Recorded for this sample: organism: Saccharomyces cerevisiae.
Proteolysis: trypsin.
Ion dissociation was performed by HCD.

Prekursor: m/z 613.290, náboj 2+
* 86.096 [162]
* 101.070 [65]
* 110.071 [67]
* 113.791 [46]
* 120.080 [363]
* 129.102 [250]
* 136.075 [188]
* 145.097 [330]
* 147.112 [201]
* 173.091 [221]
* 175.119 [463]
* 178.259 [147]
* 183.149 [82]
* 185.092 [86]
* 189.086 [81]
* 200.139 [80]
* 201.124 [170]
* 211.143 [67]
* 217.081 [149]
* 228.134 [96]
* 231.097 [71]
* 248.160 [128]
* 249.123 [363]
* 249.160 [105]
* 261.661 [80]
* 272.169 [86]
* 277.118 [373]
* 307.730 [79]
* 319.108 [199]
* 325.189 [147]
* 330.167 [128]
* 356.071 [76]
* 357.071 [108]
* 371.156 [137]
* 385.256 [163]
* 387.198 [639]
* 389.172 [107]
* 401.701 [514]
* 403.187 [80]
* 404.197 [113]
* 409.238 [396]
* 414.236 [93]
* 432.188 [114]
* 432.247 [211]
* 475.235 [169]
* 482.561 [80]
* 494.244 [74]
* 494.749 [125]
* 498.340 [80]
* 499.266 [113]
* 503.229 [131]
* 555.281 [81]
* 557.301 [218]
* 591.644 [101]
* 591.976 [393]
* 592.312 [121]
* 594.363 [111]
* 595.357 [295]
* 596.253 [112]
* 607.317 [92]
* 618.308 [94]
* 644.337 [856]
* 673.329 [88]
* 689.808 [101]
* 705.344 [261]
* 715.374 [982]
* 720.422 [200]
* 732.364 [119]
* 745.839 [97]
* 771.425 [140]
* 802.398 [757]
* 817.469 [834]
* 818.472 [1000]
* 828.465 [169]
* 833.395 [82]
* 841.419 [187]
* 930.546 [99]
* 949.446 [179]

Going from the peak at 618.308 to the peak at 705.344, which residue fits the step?
Delta = 87.036; match: serine (S) (residue mass 87.032).

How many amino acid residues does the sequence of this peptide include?
Length: 11 residues.

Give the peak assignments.
120.08 is immonium F; 129.10 is y1-H2O; 147.11 is y1; 248.16 is y2; 249.12 is a2; 277.12 is b2; 371.16 is PSGE internal; 401.70 is y8++; 414.24 is y4-H2O; 432.25 is y4; 475.24 is y9++; 503.23 is b4-H2O; 618.31 is y6; 705.34 is y7; 802.40 is y8

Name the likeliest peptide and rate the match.
EFFPSGEPSTK
Confidence: near certain
Alternative assignments: nothing close